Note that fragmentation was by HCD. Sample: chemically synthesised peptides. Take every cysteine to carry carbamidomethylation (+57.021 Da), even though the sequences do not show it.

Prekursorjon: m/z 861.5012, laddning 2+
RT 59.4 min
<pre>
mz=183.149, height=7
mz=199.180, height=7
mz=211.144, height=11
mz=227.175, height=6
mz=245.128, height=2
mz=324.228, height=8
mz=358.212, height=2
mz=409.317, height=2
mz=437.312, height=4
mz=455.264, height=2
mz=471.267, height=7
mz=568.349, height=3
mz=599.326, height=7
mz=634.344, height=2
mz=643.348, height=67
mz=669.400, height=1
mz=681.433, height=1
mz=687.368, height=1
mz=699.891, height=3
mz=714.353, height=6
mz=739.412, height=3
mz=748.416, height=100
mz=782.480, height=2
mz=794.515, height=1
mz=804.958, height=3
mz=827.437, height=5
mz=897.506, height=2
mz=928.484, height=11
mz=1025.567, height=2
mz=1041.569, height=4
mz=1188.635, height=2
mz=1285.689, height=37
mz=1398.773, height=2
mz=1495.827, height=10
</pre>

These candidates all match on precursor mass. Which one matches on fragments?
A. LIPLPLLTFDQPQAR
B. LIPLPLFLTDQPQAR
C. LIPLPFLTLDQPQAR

Answer: C
Ion matches (b and y): 14 for A, 16 for B and 19 for C.

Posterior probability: 99%
Peak assignments: 471.27: y_4+; 599.33: y_5+; 714.35: y_6+; 827.44: y_7+; 928.48: y_8+; 1041.57: y_9+; 1188.64: y_10+; 1285.69: y_11+; 643.35: y_11++; 1398.77: y_12+; 699.89: y_12++; 1495.83: y_13+; 748.42: y_13++; 804.96: y_14++; 227.18: b_2+; 324.23: b_3+; 437.31: b_4+; 681.43: b_6+; 794.52: b_7+; 634.34: y_11-H2O++; 739.41: y_13-H2O++; 199.18: a_2+; 409.32: a_4+; 183.15: internal IP-CO; 211.14: internal IP; 245.13: internal PF; 358.21: internal LPF; 455.26: internal PLPF; 568.35: internal PLPFL; 669.40: internal PLPFLT; 687.37: internal PFLTLD